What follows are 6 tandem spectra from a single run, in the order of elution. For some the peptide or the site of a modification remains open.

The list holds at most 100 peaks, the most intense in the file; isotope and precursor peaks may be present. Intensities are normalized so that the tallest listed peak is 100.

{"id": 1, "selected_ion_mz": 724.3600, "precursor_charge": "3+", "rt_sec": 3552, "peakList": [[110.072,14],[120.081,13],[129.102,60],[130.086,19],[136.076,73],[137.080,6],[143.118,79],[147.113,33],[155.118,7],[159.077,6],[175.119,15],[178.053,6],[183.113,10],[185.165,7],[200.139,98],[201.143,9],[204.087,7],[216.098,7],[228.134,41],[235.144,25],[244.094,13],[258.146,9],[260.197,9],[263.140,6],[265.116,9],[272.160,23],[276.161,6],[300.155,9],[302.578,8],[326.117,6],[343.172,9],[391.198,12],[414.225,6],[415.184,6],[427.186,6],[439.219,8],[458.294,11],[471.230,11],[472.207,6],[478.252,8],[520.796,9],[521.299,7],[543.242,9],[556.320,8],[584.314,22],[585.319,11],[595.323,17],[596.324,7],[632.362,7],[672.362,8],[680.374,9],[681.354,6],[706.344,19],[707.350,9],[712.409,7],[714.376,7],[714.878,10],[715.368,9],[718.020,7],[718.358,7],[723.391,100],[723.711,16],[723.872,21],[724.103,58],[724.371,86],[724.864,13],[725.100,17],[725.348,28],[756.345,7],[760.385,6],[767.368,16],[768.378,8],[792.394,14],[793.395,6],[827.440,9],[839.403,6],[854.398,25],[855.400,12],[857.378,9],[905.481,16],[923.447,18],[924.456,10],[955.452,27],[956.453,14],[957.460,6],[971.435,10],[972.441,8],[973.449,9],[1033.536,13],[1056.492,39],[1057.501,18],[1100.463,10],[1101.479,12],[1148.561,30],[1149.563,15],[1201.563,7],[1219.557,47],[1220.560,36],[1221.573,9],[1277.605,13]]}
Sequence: RADQIKDQIENTTSEYEK picked at isotope +3
Probability: 0.99
Cleavages seen: 13 of 17 | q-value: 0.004 | Order not fixed by the main ion series: R1-D3, T13-E15
Ion assignments:
| m/z | ion |
|---|---|
| 147.113 | y1 |
| 276.161 | y2 |
| 439.219 | y3 |
| 756.345 | y6 |
| 857.378 | y7 |
| 971.435 | y8 |
| 1100.463 | y9 |
| 343.172 | b3 |
| 471.230 | b4 |
| 584.314 | b5 |
| 712.409 | b6 |
| 827.440 | b7 |
| 414.225 | b7++ |
| 478.252 | b8++ |
| 129.102 | y1-H2O |
| 130.086 | y1-NH3 |
| 258.146 | y2-H2O |
| 792.394 | b14-NH3++ |
| 556.320 | a5 |
| 136.076 | Imm-Y |
| 137.080 | Imm-Y 13C |
| 585.319 | b5 13C |
| 972.441 | y8 13C |
| 973.449 | y8 13C2 |

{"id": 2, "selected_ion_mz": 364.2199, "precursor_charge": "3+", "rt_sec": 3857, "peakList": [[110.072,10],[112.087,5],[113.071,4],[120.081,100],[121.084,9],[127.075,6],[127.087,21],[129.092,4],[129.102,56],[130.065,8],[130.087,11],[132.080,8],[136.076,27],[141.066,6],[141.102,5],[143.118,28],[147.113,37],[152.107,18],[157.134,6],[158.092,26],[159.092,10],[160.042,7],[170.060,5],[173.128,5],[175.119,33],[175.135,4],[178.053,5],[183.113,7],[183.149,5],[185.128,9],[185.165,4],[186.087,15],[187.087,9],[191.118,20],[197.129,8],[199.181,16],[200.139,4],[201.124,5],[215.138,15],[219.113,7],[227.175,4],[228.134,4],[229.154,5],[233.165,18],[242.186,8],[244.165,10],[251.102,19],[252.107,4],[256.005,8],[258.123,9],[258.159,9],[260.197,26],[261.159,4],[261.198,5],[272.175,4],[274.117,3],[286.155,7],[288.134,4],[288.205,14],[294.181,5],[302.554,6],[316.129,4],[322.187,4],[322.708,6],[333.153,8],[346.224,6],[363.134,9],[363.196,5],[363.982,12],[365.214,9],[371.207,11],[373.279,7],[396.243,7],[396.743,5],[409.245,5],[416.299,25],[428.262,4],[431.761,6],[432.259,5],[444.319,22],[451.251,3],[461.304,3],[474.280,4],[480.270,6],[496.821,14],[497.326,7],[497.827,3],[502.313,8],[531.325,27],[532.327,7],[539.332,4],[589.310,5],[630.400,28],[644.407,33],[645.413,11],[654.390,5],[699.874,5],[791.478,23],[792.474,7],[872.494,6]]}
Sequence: INAFLDKLR picked at isotope +1
Probability: 0.99
Cleavages seen: 7 of 8 | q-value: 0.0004 | Order not fixed by the main ion series: I1-N2
Ion assignments:
| m/z | ion |
|---|---|
| 175.119 | y1 |
| 288.205 | y2 |
| 416.299 | y3 |
| 531.325 | y4 |
| 644.407 | y5 |
| 322.708 | y5++ |
| 791.478 | y6 |
| 396.243 | y6++ |
| 431.761 | y7++ |
| 228.134 | b2 |
| 158.092 | y1-NH3 |
| 480.270 | y8-NH3++ |
| 200.139 | a2 |
| 333.153 | internal NAF |
| 112.087 | Imm-R-NH3 |
| 120.081 | Imm-F |
| 121.084 | Imm-F 13C |
| 396.743 | y6++ 13C |
| 432.259 | y7++ 13C |
| 532.327 | y4 13C |
| 645.413 | y5 13C |
| 792.474 | y6 13C |

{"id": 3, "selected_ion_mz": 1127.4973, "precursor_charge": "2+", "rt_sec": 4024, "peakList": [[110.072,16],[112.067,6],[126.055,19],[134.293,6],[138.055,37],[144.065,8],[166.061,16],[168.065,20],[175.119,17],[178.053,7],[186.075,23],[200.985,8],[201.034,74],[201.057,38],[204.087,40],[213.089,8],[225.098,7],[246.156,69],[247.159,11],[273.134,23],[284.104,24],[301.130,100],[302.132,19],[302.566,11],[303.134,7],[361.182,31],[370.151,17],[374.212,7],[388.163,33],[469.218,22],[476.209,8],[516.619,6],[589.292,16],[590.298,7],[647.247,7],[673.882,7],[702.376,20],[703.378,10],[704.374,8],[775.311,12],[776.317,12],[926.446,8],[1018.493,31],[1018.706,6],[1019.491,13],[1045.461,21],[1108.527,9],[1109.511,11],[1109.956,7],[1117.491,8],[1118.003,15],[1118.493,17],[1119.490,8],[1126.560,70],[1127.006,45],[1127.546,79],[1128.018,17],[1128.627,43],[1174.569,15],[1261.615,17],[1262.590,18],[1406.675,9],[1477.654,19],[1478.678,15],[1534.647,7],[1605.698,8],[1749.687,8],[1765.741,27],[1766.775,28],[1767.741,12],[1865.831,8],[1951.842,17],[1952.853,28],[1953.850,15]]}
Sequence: YHSVC(cam)QSESGVSNDILDDAR picked at isotope +2
Probability: 0.60
Lower-ranked matches: YHSVC(cam)Q(deam)SESGVSNDILDDAR picked at isotope +1 (confidence 0.35)
A deamidated peptide is hard to tell from a heavier isotope of the unmodified one.
Ion assignments, taking the likeliest candidate:
| m/z | ion |
|---|---|
| 175.119 | y1 |
| 246.156 | y2 |
| 361.182 | y3 |
| 476.209 | y4 |
| 589.292 | y5 |
| 702.376 | y6 |
| 1018.493 | y9 |
| 1174.569 | y11 |
| 1261.615 | y12 |
| 1477.654 | y14 |
| 1765.741 | y16 |
| 1951.842 | y18 |
| 301.130 | b2 |
| 388.163 | b3 |
| 775.311 | b6 |
| 370.151 | b3-H2O |
| 469.218 | b4-H2O |
| 273.134 | a2 |
| 1117.491 | prec-H2O++ |
| 1118.003 | prec-NH3++ |
| 225.098 | internal HS |
| 110.072 | Imm-H |
| 247.159 | y2 13C |
| 302.132 | b2 13C |
| 303.134 | b2 13C2 |
| 590.298 | y5 13C |
| 703.378 | y6 13C |
| 776.317 | b6 13C |
| 1019.491 | y9 13C |
| 1952.853 | y18 13C |
| 1953.850 | y18 13C2 |

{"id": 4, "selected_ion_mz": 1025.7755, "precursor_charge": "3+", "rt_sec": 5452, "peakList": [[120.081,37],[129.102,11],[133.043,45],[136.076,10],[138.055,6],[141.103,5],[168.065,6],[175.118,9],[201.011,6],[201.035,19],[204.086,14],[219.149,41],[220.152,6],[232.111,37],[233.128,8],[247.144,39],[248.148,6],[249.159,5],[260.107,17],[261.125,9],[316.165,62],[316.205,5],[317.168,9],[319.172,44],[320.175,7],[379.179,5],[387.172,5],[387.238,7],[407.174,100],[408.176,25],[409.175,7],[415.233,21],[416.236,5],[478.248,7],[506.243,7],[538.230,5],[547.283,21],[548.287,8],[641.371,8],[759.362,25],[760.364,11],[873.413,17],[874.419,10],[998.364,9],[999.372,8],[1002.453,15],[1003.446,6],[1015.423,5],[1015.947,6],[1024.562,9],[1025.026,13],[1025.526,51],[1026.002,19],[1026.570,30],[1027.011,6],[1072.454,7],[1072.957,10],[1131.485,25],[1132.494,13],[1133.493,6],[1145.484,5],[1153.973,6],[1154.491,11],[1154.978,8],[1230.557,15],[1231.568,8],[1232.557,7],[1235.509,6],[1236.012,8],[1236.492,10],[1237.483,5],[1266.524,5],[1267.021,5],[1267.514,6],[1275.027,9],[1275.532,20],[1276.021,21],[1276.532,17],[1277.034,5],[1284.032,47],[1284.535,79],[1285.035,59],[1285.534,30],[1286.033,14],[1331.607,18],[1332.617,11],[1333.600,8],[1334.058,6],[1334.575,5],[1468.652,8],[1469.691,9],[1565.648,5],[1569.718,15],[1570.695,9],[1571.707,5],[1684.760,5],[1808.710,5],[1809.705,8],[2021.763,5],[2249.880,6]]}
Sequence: FVC(cam)VPYYNC(cam)NADTHTVEENPDLDGSR picked at isotope +3
Probability: 0.99
Cleavages seen: 19 of 25 | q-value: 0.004 | Order not fixed by the main ion series: F1-V2, C9-A11, P20-D21, L22-D23, G24-S25
Ion assignments:
| m/z | ion |
|---|---|
| 175.118 | y1 |
| 319.172 | y3 |
| 547.283 | y5 |
| 759.362 | y7 |
| 873.413 | y8 |
| 1002.453 | y9 |
| 1131.485 | y10 |
| 1230.557 | y11 |
| 1331.607 | y12 |
| 1468.652 | y13 |
| 1569.718 | y14 |
| 1684.760 | y15 |
| 1015.423 | y18++ |
| 1072.454 | y19++ |
| 1153.973 | y20++ |
| 1235.509 | y21++ |
| 1284.032 | y22++ |
| 1333.600 | y23++ |
| 247.144 | b2 |
| 407.174 | b3 |
| 506.243 | b4 |
| 1145.484 | y20-NH3++ |
| 1275.027 | y22-H2O++ |
| 1275.532 | y22-NH3++ |
| 219.149 | a2 |
| 379.179 | a3 |
| 478.248 | a4 |
| 232.111 | internal VC(cam)-CO |
| 233.128 | internal PY-CO |
| 260.107 | internal VC(cam) |
| 261.125 | internal PY |
| 538.230 | internal PYYN |
| 120.081 | Imm-F |
| 133.043 | Imm-C(cam) |
| 136.076 | Imm-Y |
| 220.152 | a2 13C |
| 248.148 | b2 13C |
| 320.175 | y3 13C |
| 408.176 | b3 13C |
| 548.287 | y5 13C |
| 760.364 | y7 13C |
| 874.419 | y8 13C |
| 1072.957 | y19++ 13C |
| 1132.494 | y10 13C |
| 1133.493 | y10 13C2 |
| 1231.568 | y11 13C |
| 1236.012 | y21++ 13C |
| 1284.535 | y22++ 13C |
| 1285.035 | y22++ 13C2 |
| 1285.534 | y22++ 13C3 |
| 1332.617 | y12 13C |

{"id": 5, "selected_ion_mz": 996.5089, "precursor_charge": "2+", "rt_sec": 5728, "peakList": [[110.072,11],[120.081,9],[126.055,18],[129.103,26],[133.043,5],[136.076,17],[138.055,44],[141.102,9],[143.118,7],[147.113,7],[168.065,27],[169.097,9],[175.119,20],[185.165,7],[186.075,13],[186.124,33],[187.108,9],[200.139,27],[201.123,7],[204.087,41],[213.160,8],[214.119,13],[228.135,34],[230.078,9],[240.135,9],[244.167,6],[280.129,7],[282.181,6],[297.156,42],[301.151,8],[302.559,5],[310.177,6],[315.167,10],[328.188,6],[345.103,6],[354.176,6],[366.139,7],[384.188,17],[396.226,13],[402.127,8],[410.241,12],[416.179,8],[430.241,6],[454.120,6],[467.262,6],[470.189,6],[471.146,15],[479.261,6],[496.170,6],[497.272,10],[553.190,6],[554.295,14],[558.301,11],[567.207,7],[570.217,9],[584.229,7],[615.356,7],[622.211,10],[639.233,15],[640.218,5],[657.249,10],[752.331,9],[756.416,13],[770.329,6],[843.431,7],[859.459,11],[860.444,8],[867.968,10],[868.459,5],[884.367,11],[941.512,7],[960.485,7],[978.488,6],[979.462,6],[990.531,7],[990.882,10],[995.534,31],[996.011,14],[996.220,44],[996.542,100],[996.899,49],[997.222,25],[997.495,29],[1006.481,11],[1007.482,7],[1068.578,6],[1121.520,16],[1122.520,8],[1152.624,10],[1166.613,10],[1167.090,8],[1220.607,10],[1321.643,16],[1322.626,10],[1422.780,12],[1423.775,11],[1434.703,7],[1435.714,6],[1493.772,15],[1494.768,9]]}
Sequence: LVDTQLTVDYSPNLEQR picked at isotope +1
Probability: 0.90
Cleavages seen: 9 of 16 | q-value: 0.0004 | Order not fixed by the main ion series: L1-V2, T4-Q5, S11-Q16
Ion assignments:
| m/z | ion |
|---|---|
| 175.119 | y1 |
| 843.431 | y7 |
| 1006.481 | y8 |
| 1121.520 | y9 |
| 1220.607 | y10 |
| 1321.643 | y11 |
| 1434.703 | y12 |
| 213.160 | b2 |
| 328.188 | b3 |
| 310.177 | b3-H2O |
| 185.165 | a2 |
| 996.011 | prec++ |
| 136.076 | Imm-Y |
| 1007.482 | y8 13C |
| 1122.520 | y9 13C |
| 1435.714 | y12 13C |

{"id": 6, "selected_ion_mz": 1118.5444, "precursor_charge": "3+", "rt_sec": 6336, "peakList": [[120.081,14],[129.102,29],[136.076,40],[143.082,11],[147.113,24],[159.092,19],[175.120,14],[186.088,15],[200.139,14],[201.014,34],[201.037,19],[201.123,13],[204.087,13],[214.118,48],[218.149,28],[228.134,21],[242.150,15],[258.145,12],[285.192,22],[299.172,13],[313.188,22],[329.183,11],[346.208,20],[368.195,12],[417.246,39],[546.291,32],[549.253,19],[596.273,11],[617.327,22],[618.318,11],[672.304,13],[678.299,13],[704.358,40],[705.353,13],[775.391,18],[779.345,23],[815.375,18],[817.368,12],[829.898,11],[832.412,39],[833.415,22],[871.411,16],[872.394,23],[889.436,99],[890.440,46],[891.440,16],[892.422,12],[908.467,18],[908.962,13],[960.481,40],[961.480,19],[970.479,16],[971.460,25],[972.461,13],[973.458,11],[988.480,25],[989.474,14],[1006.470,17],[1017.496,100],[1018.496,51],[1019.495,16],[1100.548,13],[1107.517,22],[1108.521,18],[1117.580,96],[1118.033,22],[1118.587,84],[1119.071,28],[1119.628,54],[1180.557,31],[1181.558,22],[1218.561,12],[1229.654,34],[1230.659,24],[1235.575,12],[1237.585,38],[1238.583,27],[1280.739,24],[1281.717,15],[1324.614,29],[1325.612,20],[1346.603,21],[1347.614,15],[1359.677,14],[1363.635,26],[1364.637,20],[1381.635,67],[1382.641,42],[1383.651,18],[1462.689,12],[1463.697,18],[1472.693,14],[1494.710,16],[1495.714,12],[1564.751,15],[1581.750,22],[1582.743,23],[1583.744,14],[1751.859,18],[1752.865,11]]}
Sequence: AAAVSNNGFGVGEANLQGLSLGSGYGAGGASAEAQAK picked at isotope +2
Probability: 0.50
Lower-ranked matches: AAAVSNNGFGVGEAN(deam)LQGLSLGSGYGAGGASAEAQAK picked at isotope +1 (confidence 0.40); AAAVSNNGFGVGEANLQ(deam)GLSLGSGYGAGGASAEAQAK picked at isotope +1 (confidence 0.10)
A deamidated peptide is hard to tell from a heavier isotope of the unmodified one.
Ion assignments, taking the likeliest candidate:
| m/z | ion |
|---|---|
| 147.113 | y1 |
| 218.149 | y2 |
| 346.208 | y3 |
| 417.246 | y4 |
| 546.291 | y5 |
| 617.327 | y6 |
| 704.358 | y7 |
| 775.391 | y8 |
| 832.412 | y9 |
| 889.436 | y10 |
| 960.481 | y11 |
| 1017.496 | y12 |
| 1180.557 | y13 |
| 1237.585 | y14 |
| 1324.614 | y15 |
| 1381.635 | y16 |
| 1494.710 | y17 |
| 1581.750 | y18 |
| 1751.859 | y20 |
| 143.082 | b2 |
| 214.118 | b3 |
| 313.188 | b4 |
| 988.480 | b11 |
| 129.102 | y1-H2O |
| 200.139 | y2-H2O |
| 201.123 | y2-NH3 |
| 329.183 | y3-NH3 |
| 1363.635 | y16-H2O |
| 815.375 | b9-NH3 |
| 871.411 | b10-H2O |
| 872.394 | b10-NH3 |
| 970.479 | b11-H2O |
| 971.460 | b11-NH3 |
| 285.192 | a4 |
| 186.088 | internal AN |
| 228.134 | internal NL |
| 242.150 | internal LQ |
| 258.145 | internal AVS |
| 299.172 | internal ANL |
| 120.081 | Imm-F |
| 136.076 | Imm-Y |
| 833.415 | y9 13C |
| 890.440 | y10 13C |
| 891.440 | y10 13C2 |
| 961.480 | y11 13C |
| 972.461 | b11-NH3 13C |
| 973.458 | b11-NH3 13C2 |
| 1018.496 | y12 13C |
| 1019.495 | y12 13C2 |
| 1181.558 | y13 13C |
| 1238.583 | y14 13C |
| 1325.612 | y15 13C |
| 1364.637 | y16-H2O 13C |
| 1382.641 | y16 13C |
| 1383.651 | y16 13C2 |
| 1495.714 | y17 13C |
| 1582.743 | y18 13C |
| 1583.744 | y18 13C2 |
| 1752.865 | y20 13C |

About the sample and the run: The sample was taken from Tenebrio molitor. Experimental condition: material: ovary; time: 1 days post-eclosion. Protease: trypsin. Fragmentation: HCD; instrument: Q Exactive HF.